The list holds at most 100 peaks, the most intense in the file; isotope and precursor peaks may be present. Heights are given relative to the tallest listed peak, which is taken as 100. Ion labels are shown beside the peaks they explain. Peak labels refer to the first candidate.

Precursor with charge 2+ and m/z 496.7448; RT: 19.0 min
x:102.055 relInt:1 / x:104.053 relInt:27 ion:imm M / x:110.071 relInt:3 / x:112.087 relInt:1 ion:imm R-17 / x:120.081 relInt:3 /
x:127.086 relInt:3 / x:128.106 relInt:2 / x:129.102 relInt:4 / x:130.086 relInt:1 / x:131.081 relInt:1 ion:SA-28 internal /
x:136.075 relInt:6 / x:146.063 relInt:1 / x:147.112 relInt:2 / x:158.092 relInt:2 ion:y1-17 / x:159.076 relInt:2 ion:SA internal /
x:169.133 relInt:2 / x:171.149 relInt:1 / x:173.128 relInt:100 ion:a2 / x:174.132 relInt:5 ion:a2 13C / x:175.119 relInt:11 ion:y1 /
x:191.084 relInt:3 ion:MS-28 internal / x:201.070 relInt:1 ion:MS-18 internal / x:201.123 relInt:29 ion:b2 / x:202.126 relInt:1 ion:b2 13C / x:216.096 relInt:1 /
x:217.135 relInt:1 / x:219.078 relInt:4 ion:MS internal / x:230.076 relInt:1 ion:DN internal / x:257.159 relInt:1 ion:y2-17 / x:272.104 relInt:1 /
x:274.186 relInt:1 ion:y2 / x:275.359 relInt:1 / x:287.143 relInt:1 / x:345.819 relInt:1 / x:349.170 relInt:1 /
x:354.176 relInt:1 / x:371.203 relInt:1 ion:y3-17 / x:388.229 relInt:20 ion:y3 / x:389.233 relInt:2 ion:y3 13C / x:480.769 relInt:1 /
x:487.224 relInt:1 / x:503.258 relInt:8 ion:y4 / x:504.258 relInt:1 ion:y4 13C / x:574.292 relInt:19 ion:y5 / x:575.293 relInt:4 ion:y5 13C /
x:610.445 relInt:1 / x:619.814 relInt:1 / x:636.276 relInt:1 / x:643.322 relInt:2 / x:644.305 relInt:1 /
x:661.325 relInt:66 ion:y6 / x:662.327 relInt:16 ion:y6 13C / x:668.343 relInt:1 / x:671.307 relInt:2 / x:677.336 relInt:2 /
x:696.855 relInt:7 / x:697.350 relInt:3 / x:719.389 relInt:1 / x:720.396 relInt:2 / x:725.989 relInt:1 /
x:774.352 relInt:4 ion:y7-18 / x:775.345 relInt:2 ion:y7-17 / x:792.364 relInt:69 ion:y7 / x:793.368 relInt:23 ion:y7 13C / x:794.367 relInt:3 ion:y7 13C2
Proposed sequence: SLMSADNVR
Certainty: very high, 99%
Modified residues: none
Chemical formula: C39H69N13O15S
Monoisotopic mass: 991.4757 Da
Error: -0.6 ppm
Bonds covered: 7 of 8
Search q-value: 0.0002
From protein: ATP-dependent RNA helicase DHX15 (DHX15, O43143)
Measured neutral mass: 991.475 Da
Order not shown by the fragments: S1-L2

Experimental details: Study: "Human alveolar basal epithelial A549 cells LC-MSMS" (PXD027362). The biological material was derived from Homo sapiens. Sample conditions: strain: A549; material: cell lysate. The sample was digested using trypsin. Precursors were fragmented using HCD; instrument: Q Exactive HF.